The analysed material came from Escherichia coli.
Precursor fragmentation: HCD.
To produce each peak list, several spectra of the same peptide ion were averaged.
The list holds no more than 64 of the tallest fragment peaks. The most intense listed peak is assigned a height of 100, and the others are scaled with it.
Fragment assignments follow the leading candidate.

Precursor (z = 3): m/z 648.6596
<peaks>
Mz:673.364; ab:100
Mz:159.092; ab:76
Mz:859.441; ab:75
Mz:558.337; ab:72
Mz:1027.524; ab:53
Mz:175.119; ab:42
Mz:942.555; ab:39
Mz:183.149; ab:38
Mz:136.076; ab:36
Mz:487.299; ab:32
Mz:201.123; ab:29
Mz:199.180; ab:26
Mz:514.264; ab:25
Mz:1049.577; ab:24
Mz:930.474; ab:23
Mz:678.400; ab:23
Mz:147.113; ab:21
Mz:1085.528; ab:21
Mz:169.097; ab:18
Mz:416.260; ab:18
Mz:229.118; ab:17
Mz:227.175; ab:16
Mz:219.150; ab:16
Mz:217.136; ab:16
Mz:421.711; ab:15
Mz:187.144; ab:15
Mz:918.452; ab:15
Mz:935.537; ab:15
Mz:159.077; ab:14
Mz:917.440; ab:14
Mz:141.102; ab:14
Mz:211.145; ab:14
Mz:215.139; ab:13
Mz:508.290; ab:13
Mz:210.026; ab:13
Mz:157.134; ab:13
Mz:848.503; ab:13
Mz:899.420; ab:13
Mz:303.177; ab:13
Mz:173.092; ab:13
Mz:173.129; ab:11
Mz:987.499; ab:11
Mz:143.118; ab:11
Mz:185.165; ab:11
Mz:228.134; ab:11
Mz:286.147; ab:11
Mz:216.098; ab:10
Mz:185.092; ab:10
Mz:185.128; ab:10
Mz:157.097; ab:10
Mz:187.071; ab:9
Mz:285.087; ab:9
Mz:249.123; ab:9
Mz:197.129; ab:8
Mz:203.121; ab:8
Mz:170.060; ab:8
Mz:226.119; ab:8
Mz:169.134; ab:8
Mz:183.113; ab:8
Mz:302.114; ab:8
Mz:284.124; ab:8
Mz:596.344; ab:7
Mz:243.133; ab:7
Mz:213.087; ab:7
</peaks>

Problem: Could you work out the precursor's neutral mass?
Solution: 1942.957 Da; that is (m/z − 1.00728) times 3.

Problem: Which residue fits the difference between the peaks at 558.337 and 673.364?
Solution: Observed difference: 115.027. Matching residue: aspartate (D). Residue mass: 115.027.

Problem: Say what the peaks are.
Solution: 175.119: y1 +R; 303.177: y2 +Q; 416.260: y3 +I; 487.299: y4 +A; 558.337: y5 +A; 673.364: y6 +D; 859.441: y7 +W; 930.474: y8 +A; 1027.524: y9 +P; 514.264: y9^2; 227.175: b2 +LL; 917.440: b9; 1085.528: b11 +PA; 286.147: y2-NH3; 421.711: y7-NH3^2; 596.344: b6-H2O; 899.420: b9-H2O; 199.180: a2; 141.102: PA-CO internal; 157.134: AI-CO internal; 159.077: DA-CO internal; 169.097: PA internal; 173.092: TA internal; 185.092: DP-CO internal; 185.128: AI internal; 187.071: DA internal; 213.087: DP internal; 216.098: NT internal; 228.134: LN internal; 284.124: DPA internal; 302.114: WD internal; 159.092: Imm-W; 918.452: b9 iso1

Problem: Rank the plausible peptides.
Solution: LLNTTAGMDPAWDAAIQR, 99%